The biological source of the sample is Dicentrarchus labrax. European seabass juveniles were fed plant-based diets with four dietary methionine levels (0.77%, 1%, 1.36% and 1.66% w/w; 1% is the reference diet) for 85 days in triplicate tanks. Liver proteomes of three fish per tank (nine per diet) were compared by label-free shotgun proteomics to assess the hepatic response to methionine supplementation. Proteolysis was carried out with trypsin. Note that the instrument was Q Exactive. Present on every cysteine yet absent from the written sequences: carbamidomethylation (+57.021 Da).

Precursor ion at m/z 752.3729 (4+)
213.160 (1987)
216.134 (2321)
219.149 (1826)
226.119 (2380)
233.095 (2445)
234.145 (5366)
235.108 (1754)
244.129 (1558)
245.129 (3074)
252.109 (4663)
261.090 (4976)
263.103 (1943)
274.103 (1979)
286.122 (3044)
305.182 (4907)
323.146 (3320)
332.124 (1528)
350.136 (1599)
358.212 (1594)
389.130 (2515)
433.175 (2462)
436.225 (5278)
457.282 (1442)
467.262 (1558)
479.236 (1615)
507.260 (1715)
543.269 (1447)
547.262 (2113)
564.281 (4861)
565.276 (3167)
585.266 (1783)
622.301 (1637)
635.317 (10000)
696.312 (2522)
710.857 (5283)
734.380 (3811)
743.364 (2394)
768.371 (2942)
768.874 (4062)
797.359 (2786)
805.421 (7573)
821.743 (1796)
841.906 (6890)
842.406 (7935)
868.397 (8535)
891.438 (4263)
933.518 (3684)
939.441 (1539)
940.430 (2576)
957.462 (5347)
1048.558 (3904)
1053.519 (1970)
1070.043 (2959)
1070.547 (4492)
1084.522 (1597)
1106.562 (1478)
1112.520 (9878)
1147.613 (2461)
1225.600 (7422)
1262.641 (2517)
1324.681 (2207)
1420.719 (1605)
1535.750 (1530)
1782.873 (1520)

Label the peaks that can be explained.
213.160 is internal IV, 216.134 is y2-H2O, 233.095 is internal TM, 234.145 is y2, 235.108 is internal FD-CO, 244.129 is internal DK, 245.129 is y5-H2O++, 252.109 is internal GGH, 261.090 is internal ME, 263.103 is internal FD, 274.103 is internal DSA, 286.122 is b3-H2O, 305.182 is y3, 323.146 is internal GGHA, 332.124 is internal FDS-H2O, 350.136 is internal FDS, 358.212 is internal PFI, 389.130 is internal DSAD, 433.175 is b4, 436.225 is y4, 457.282 is internal PFIV, 467.262 is y10++, 507.260 is y5, 564.281 is y6, 585.266 is b6-H2O, 635.317 is y7, 710.857 is y15++, 734.380 is y8, 768.371 is y16++, 768.874 is y16++ 13C, 797.359 is b8, 805.421 is y9, 841.906 is y17++, 842.406 is y17++ 13C, 868.397 is b9, 891.438 is y18++, 933.518 is y10, 1070.043 is y21++, 1070.547 is y21++ 13C, 1084.522 is a11, 1112.520 is b11, 1147.613 is y12, 1225.600 is b12, 1262.641 is y13, 1324.681 is b13, 1420.719 is y15

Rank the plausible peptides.
ATMELGGHAPFIVFDSADVDKAVAGAMASK
Conf.: near certain, 99%
Alternative assignments: nothing close